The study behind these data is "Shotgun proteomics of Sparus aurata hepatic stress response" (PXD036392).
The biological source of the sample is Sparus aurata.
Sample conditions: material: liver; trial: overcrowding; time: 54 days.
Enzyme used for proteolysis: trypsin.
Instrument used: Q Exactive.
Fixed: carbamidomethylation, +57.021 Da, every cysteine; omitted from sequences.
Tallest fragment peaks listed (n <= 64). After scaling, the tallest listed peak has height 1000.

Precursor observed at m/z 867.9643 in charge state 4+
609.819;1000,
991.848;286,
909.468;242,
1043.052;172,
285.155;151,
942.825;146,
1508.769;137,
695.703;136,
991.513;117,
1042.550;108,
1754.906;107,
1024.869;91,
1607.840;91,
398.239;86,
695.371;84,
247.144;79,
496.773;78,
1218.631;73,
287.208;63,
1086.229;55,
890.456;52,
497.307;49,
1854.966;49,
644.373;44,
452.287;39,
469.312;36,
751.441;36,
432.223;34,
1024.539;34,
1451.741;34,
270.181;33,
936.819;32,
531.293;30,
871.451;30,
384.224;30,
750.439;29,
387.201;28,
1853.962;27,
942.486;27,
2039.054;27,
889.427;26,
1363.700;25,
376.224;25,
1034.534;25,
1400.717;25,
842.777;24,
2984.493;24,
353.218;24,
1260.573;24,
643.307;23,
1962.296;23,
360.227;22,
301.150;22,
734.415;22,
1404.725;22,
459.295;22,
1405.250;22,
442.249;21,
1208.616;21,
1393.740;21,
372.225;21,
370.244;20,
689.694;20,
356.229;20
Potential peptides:
1. LVGQVFVGGSVINDGPVRVLEDPENQPQPRPR | highly likely
Modifications: none; Calculated monoisotopic mass: 3467.8273 Da; Precursor error: +0.2 ppm; Backbone bonds with an ion: 12 of 31; Species: Sparus aurata; Residues whose order the peaks leave open: L1-V2, S10-D14, G15-D22, P23-E24, N25-Q26, P27-R32
Fragment matches:
m/z 247.144: internal-VF
m/z 270.181: b3
m/z 285.155: internal-VGQ
m/z 301.150: internal-VGGS
m/z 370.244: a4
m/z 384.224: internal-VGQV
m/z 398.239: b4
m/z 432.223: internal-GQVF
m/z 469.312: a5
m/z 496.773: y8(2+)
m/z 497.307: b5
m/z 609.819: y10(2+)
m/z 644.373: b6
m/z 695.371: y18(3+)
m/z 695.703: y18(3+) M+1
m/z 750.439: y6
m/z 871.451: y23(3+)
m/z 890.456: y24(3+)
m/z 909.468: y25(3+)
m/z 942.486: y26(3+)
m/z 991.513: y27(3+)
m/z 991.848: y27(3+) M+1
m/z 1024.539: y28(3+)
m/z 1024.869: y28(3+) M+1
m/z 1042.550: y18(2+)
m/z 1043.052: y18(2+) M+1
m/z 1086.229: y30(3+)
m/z 1218.631: y10
m/z 1363.700: y25(2+)
m/z 1404.725: y26-NH3(2+)